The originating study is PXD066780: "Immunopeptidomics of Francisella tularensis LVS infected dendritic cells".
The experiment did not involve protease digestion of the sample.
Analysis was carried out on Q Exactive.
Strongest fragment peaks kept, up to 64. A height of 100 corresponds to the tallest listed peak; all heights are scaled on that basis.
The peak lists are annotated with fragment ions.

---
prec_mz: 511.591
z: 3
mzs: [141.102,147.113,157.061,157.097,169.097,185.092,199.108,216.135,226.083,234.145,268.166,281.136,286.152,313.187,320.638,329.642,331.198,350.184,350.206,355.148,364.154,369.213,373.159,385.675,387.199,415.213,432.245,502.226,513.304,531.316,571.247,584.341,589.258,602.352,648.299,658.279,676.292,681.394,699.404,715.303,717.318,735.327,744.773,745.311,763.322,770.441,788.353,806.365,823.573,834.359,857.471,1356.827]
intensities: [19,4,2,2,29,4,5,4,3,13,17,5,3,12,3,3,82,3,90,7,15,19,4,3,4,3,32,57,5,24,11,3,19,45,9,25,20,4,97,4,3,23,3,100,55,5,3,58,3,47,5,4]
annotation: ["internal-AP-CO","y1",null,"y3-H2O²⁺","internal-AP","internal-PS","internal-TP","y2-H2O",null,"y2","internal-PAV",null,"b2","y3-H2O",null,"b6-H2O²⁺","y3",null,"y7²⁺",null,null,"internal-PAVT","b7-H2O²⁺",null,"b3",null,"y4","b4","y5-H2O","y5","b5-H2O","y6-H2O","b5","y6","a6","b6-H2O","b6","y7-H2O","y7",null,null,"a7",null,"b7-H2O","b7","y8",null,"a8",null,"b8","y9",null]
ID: RETDSSSAPAVTPSK, probability 99%
PTMs: none
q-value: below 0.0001
Protein's organism: Mus musculus
Order not shown by the fragments: R1-E2